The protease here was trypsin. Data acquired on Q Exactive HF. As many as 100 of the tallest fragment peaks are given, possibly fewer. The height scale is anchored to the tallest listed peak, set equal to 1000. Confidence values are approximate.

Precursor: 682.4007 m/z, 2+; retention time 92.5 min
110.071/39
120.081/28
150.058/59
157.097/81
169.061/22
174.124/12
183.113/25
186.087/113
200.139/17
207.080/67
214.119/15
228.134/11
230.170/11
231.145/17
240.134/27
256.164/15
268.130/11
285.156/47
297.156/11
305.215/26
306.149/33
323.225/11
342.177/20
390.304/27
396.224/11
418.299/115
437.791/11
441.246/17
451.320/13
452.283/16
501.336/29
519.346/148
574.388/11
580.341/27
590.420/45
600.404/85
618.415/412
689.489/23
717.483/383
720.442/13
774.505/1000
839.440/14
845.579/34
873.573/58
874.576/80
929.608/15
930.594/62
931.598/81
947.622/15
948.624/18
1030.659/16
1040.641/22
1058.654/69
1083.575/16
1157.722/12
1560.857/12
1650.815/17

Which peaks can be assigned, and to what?
y_1+: 150.058
y_2+: 207.080
y_3+: 306.149
b_1+: 418.299
b_2+: 519.346
b_3+: 618.415
b_4+: 717.483
b_5+: 774.505
b_6+: 873.573
b_7+: 930.594
b_8+: 1058.654
b_9+: 1157.722
b_2-H2O+: 501.336
b_3-H2O+: 600.404
b_8-H2O+: 1040.641
a_1+: 390.304
a_3+: 590.420
a_4+: 689.489
a_6+: 845.579
a_8+: 1030.659
VG internal: 157.097
GQ internal: 186.087
QV-CO internal: 200.139
GVG internal: 214.119
QV internal: 228.134
VVG internal: 256.164
VGQ internal: 285.156
GVGQ internal: 342.177
whole tag: 305.215

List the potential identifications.
- (tmtpro)-ITVVGVGQVGM	99%